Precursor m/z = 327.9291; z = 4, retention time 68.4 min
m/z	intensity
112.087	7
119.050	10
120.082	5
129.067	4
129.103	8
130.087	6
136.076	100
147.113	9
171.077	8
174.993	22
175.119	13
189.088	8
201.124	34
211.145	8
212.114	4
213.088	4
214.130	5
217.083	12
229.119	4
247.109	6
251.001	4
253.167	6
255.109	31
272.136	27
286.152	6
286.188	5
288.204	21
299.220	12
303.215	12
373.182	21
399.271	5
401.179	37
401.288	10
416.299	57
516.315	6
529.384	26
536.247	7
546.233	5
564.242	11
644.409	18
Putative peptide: DREYTDIIRK, 0.99
Modified residues: none
Chemical formula: C56H93N17O19
Bonds covered: 8 of 9
Source protein: Ubiquitin-conjugating enzyme E2 R1 (CDC34, P49427)
Location: 158-167
Taxon: Homo sapiens
Residues whose order the peaks leave open: D1-R2
Marked peaks:
imm. R-NH3 112.087
y1-H2O 129.103
y1-NH3 130.087
imm. Y 136.076
y1 147.113
int. TD-CO 189.088
int. DI-CO 201.124
int. TD 217.083
int. DI 229.119
b2-NH3 255.109
b2 272.136
int. RE 286.152
y2-NH3 286.188
y2 303.215
a3 373.182
y3-NH3 399.271
b3 401.179
y3 416.299
y4 529.384
a4 536.247
b4-H2O 546.233
b4 564.242
y5 644.409

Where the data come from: Origin (species): Homo sapiens. The sample: strain: HEK293T; material: cells; method: Q Exactive, data-dependent MS/MS. The protein sample was treated with trypsin for digestion. Note that fragmentation was by HCD.